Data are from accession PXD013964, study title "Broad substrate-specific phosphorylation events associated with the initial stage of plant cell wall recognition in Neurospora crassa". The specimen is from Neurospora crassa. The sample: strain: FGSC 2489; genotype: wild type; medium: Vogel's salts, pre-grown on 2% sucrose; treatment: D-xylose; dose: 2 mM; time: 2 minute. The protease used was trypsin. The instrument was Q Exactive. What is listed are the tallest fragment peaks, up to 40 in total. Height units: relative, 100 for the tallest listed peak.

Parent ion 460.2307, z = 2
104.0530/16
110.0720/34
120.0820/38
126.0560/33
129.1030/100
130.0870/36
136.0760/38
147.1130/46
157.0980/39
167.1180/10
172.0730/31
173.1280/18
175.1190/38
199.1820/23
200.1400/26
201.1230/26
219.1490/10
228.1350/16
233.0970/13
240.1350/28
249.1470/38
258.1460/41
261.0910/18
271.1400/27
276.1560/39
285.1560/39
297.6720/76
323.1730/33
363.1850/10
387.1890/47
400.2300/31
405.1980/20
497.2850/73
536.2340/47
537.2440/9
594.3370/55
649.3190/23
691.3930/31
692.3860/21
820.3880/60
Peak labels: 147.1130 [y1 +K]; 276.1560 [y2 +E]; 405.1980 [y3 +E]; 536.2340 [y4 +M]; 649.3190 [y5 +L]; 820.3880 [y7 +GN]; 157.0980 [b2 +VG]; 271.1400 [b3 +N]; 130.0870 [y1-NH3]; 258.1460 [y2-H2O]; 387.1890 [y3-H2O]; 129.1030 [a2]; 285.1560 [internal-GNL]; 104.0530 [imm(M)]
Likeliest peptide: VGNLMEEK
Confidence: 0.99
Modified residues: none
Elemental formula: C38H66N10O14S
Precursor error: -1.3 ppm
Intensity explained: 43%
Source protein: arginine--tRNA ligase (NCU08195, Q7S3P2)
Position in protein: 427-434
Precursor neutral mass: 918.447 Da
Order taken from the database: none